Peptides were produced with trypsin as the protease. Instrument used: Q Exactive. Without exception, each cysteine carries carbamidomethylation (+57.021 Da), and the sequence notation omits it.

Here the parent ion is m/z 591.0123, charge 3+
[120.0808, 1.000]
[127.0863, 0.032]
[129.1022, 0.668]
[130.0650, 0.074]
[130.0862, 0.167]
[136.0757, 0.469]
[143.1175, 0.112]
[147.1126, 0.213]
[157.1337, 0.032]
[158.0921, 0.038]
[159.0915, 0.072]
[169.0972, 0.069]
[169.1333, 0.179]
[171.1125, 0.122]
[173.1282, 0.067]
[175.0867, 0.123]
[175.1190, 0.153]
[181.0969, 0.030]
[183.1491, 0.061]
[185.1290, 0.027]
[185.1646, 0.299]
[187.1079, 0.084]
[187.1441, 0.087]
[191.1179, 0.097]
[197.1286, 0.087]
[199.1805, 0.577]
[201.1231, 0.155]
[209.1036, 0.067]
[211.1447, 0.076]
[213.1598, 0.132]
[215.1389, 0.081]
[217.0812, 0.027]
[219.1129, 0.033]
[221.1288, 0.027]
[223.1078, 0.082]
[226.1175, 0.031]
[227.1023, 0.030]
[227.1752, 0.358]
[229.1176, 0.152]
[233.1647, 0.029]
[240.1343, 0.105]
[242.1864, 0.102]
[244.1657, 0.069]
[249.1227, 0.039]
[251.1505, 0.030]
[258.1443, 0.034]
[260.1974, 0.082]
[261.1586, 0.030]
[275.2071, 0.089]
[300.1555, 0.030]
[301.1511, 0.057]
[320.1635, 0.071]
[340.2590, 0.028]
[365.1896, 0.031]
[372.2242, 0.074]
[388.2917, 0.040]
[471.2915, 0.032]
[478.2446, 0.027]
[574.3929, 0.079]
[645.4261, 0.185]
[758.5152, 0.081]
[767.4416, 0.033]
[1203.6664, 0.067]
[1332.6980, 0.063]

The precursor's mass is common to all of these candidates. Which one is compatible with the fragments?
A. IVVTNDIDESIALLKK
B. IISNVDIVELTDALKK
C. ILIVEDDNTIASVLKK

Candidate C.

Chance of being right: 0.99
Fragment assignments:
y1-H2O	129.1022
a2	199.1805
b2	227.1752
y1	147.1126
y6	645.4261
y1-NH3	130.0862
internal ASV-H2O	240.1343
y2	275.2071
y7	758.5152
y5	574.3929
y11	1203.6664
y12	1332.6980
y3	388.2917
internal ASV	258.1443
b3	340.2590